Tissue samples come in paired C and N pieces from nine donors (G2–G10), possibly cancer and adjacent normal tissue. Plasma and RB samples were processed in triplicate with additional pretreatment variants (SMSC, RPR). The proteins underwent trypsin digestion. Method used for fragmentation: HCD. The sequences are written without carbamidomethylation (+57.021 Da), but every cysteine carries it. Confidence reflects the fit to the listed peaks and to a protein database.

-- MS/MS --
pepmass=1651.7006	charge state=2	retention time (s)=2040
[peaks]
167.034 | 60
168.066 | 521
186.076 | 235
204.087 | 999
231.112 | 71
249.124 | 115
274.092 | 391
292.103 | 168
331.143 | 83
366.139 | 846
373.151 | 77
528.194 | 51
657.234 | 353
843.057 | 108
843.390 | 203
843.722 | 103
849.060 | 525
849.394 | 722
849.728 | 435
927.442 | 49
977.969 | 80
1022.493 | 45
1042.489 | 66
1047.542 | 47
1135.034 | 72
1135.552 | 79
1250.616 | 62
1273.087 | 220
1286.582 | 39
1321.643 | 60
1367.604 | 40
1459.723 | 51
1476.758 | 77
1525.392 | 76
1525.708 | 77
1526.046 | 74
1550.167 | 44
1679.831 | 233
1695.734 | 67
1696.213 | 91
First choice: unidentified
Precursor neutral mass: 3301.387 Da